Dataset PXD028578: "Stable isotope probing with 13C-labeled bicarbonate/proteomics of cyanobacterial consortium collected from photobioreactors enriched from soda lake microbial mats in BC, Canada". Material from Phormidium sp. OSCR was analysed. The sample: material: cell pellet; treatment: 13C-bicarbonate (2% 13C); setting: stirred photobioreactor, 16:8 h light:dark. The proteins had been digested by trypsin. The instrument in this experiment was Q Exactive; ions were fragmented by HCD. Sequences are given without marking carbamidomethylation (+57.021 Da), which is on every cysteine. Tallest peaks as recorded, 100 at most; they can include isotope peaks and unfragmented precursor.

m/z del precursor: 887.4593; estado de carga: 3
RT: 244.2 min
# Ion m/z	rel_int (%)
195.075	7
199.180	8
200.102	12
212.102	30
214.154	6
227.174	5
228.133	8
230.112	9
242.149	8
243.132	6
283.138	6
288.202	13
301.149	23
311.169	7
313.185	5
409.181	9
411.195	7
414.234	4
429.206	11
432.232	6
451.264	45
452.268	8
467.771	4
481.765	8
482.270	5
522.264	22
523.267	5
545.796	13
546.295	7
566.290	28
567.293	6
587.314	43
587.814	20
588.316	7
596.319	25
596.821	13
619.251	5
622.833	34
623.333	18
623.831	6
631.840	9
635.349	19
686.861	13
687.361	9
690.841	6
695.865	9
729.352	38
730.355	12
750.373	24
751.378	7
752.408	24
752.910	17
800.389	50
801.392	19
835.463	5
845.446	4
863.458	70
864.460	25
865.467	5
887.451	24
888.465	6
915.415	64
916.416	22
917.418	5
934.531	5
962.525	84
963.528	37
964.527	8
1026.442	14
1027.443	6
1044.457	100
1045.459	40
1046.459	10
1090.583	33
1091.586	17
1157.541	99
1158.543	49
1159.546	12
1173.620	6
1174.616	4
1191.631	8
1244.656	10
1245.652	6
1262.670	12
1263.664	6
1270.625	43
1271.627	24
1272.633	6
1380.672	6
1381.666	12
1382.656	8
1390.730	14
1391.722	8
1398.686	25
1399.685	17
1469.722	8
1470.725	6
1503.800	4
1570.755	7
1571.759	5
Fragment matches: int(II-CO) 199.180 | int(AQ) 200.102 | int(QT-H2O) 212.102 | int(QL-CO) 214.154 | int(II) 227.174 | int(VQ) 228.133 | int(QT) 230.112 | int(QL) 242.149 | int(LE) 243.132 | int(QTA-H2O) 283.138 | y2 288.202 | int(QTA) 301.149 | int(AQL) 313.185 | b4 409.181 | int(TAQL) 414.234 | int(QTAQ) 429.206 | b8 2+ 432.232 | y3 451.264 | y3 isotope 452.268 | b9 2+ 481.765 | b9 2+ isotope 482.270 | b5 522.264 | b5 isotope 523.267 | b10 2+ 545.796 | b10 2+ isotope 546.295 | y4 566.290 | y4 isotope 567.293 | b11-H2O 2+ 587.314 | b11-H2O 2+ isotope 587.814 | b11-H2O 2+ 2nd isotope 588.316 | b11 2+ 596.319 | b11 2+ isotope 596.821 | b12-H2O 2+ 622.833 | b12-H2O 2+ isotope 623.333 | b12-H2O 2+ 2nd isotope 623.831 | b12 2+ 631.840 | b6 635.349 | b13-H2O 2+ 686.861 | b13-H2O 2+ isotope 687.361 | y11-H2O 2+ 690.841 | b13 2+ 695.865 | y5 729.352 | y5 isotope 730.355 | b7 750.373 | b7 isotope 751.378 | b14 2+ 752.408 | b14 2+ isotope 752.910 | y6 800.389 | y6 isotope 801.392 | a8 835.463 | b8-H2O 845.446 | b8 863.458 | b8 isotope 864.460 | b8 2nd isotope 865.467 | p 3+ 887.451 | y7 915.415 | y7 isotope 916.416 | y7 2nd isotope 917.418 | a9 934.531 | b9 962.525 | b9 isotope 963.528 | b9 2nd isotope 964.527 | y8-H2O 1026.442 | y8-H2O isotope 1027.443 | y8 1044.457 | y8 isotope 1045.459 | y8 2nd isotope 1046.459 | b10 1090.583 | b10 isotope 1091.586 | y9 1157.541 | y9 isotope 1158.543 | y9 2nd isotope 1159.546 | b11-H2O 1173.620 | b11-H2O isotope 1174.616 | b11 1191.631 | y21 2+ 1244.656 | b12 1262.670 | b12 isotope 1263.664 | y10 1270.625 | y10 isotope 1271.627 | y10 2nd isotope 1272.633 | y11-H2O 1380.672 | y11-NH3 1381.666 | b13 1390.730 | b13 isotope 1391.722 | y11 1398.686 | y11 isotope 1399.685 | y12 1469.722 | y12 isotope 1470.725 | b14 1503.800 | y13 1570.755 | y13 isotope 1571.759
Assignment: N(deam)GVHIIDLVQTAQLLEDAYDYLR [75%]